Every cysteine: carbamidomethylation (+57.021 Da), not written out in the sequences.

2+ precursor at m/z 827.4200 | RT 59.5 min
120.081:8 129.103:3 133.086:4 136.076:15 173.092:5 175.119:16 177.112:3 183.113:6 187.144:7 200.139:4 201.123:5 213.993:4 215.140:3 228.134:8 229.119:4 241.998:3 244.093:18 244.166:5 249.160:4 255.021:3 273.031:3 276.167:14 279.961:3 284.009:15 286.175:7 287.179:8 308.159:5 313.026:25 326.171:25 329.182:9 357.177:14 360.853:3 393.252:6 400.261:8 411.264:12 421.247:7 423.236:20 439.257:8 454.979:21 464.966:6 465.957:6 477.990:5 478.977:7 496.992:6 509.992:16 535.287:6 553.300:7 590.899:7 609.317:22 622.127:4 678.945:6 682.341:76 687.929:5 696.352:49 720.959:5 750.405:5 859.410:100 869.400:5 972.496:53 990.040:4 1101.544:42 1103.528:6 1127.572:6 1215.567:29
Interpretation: (pyro)-QLTLNEIYSWFTR (prob. 0.99)
Modifications: cyclisation to pyroglutamate on the N-terminus
Elemental formula: C78H112N18O22
Theoretical neutral mass: 1652.8199 Da
From protein: Forkhead box protein P2 (FOXP2, O15409)
Protein's organism: Homo sapiens
Annotated peaks: immonium F = 120.081, immonium Y = 136.076, y1 = 175.119, LT-CO internal = 187.144, LN-CO internal = 200.139, LT internal = 215.140, LN internal = 228.134, NE internal = 244.093, y2 = 276.167, b3-H2O = 308.159, b3 = 326.171, TLN internal = 329.182, LNE internal = 357.177, a4 = 411.264, b4-H2O = 421.247, y3 = 423.236, b4 = 439.257, b5-H2O = 535.287, b5 = 553.300, y4 = 609.317, b6 = 682.341, y5 = 696.352, y6 = 859.410, y7 = 972.496, y8 = 1101.544, y9 = 1215.567

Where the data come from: Sample organism: Homo sapiens. The enzyme used for digestion was trypsin. Fragmentation = HCD.